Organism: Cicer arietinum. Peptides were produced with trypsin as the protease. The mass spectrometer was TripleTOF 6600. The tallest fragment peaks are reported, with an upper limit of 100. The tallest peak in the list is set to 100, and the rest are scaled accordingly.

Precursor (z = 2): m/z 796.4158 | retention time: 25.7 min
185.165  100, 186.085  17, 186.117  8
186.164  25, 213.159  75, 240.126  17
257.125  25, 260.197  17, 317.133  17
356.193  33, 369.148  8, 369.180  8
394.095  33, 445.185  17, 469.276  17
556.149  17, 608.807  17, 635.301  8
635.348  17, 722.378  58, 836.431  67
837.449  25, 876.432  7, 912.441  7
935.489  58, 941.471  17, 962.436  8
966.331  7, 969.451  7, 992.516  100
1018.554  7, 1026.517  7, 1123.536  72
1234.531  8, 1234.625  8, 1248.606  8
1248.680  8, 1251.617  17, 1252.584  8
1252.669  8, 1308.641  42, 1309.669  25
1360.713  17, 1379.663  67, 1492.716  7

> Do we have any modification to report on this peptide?
No, there is none to report.

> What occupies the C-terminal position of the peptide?
That is arginine (R).

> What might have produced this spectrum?
VIAGGAMGVNSPVYTR (almost certain, 99%)

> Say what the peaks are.
a2 (185.17), int. AGG (186.09), b2 (213.16), int. AGGA (257.13), b6 (469.28), y5 (635.35), y6 (722.38), y7 (836.43), y8 (935.49), y9 (992.52), y10 (1123.54), y12 (1251.62), y13 (1308.64), y14 (1379.66)